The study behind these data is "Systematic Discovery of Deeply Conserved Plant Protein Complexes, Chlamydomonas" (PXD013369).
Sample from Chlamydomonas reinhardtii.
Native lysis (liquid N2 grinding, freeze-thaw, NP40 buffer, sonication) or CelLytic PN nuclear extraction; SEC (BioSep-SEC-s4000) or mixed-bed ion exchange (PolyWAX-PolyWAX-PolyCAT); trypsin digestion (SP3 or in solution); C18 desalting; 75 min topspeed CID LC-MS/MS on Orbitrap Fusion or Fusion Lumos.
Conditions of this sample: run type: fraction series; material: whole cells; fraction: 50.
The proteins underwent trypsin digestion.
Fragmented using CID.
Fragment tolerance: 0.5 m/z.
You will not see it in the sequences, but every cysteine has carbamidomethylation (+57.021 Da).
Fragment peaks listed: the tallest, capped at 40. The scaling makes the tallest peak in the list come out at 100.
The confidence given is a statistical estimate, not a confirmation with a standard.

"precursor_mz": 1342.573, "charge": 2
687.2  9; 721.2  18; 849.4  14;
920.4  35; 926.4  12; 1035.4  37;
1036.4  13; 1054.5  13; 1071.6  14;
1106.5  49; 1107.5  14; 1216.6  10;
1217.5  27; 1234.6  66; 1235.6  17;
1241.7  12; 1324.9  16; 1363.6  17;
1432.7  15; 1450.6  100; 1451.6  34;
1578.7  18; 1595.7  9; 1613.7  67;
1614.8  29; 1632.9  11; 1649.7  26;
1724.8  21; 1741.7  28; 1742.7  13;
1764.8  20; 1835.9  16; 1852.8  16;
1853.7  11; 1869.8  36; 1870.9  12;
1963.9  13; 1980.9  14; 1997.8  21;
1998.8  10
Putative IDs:
1. SDNEQLQQQYSEQADAQDQMEAK - 99%
PTMs: none; Calculated mass: 2683.1304 Da; Share of listed intensity explained: 94%; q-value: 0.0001; Protein match: Methyl-accepting transducer domain-containing protein (CHLRE_12g560450v5, A0A2K3D5H8); Protein positions: 704-726; Taxon: Chlamydomonas reinhardtii; Observed mass: 2683.131 Da; Order not fixed by the main ion series: S1-D2, N3-L6, E12-Q13, D18-K23
Matched peaks:
687.2  9 "b6"; 721.2  18 "y6"; 849.4  14 "y7";
920.4  35 "y8"; 926.4  12 "b8-NH3"; 1035.4  37 "y9";
1036.4  13 "y9 isotope"; 1054.5  13 "b9-NH3"; 1071.6  14 "b9";
1106.5  49 "y10"; 1107.5  14 "y10 isotope"; 1216.6  10 "b10-H2O or y11-H2O";
1217.5  27 "b10-NH3 or y11-NH3"; 1234.6  66 "y11 or b10"; 1235.6  17 "none";
1241.7  12 "y21++"; 1324.9  16 "none"; 1363.6  17 "y12";
1432.7  15 "none"; 1450.6  100 "y13"; 1451.6  34 "y13 isotope";
1578.7  18 "b13"; 1595.7  9 "y14-H2O"; 1613.7  67 "y14";
1614.8  29 "y14 isotope"; 1632.9  11 "none"; 1649.7  26 "b14";
1724.8  21 "y15-NH3"; 1741.7  28 "y15"; 1742.7  13 "y15 isotope";
1764.8  20 "b15"; 1835.9  16 "b16"; 1852.8  16 "y16-NH3";
1853.7  11 "y16-NH3 isotope"; 1869.8  36 "y16"; 1870.9  12 "y16 isotope";
1963.9  13 "b17"; 1980.9  14 "y17-NH3"; 1997.8  21 "y17";
1998.8  10 "y17 isotope"